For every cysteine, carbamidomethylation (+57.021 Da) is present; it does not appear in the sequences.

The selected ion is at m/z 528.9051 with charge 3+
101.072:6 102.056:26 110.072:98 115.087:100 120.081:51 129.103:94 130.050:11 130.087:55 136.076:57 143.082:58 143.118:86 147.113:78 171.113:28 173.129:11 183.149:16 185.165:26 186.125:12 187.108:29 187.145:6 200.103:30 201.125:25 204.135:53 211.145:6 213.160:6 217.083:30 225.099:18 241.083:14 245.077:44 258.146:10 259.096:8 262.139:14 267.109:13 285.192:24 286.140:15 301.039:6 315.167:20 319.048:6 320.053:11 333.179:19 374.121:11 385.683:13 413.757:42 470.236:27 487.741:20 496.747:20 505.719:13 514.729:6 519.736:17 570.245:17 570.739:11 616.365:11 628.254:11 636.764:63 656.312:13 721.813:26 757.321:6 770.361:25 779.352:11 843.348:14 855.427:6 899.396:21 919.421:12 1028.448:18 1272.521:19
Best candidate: AAGIDEQ(deam)ENWHEGK
Match confidence: near certain
Mods: deamidation on Q7
Molecular formula: C67H97N19O26
Calculated monoisotopic mass: 1583.6852 Da
Explained intensity: 71%
Protein match: Cytosol aminopeptidase (LAP3, P28838)
Protein positions: 105-118
Organism: Homo sapiens
Precursor neutral mass: 1583.693 Da
Peaks accounted for:
  147.11 y1 +K
  204.14 y2 +G
  333.18 y3 +E
  470.24 y4 +H
  656.31 y5 +W
  770.36 y6 +N
  385.68 y6++
  899.40 y7 +E
  1028.45 y8 +Q(deam)
  514.73 y8++
  1272.52 y10 +DE
  636.76 y10++
  721.81 y12++ +GI
  143.08 b2 +AA
  200.10 b3 +G
  129.10 y1-H2O
  130.09 y1-NH3
  186.13 y2-H2O
  187.11 y2-NH3
  315.17 y3-H2O
  505.72 y8-H2O++
  570.25 y9-H2O++
  570.74 y9-NH3++
  628.25 y10-NH3++
  115.09 a2
  143.12 int. GI-CO
  171.11 int. GI
  217.08 int. DE-CO
  245.08 int. DE
  267.11 int. HE
  286.14 int. GID
  374.12 int. DEQ(deam)
  102.06 immonium E
  110.07 immonium H

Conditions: Sample origin: Homo sapiens. Sample details: method: Q Exactive, LC-MS/MS. Proteolysis: trypsin. The spectra were recorded with HCD fragmentation.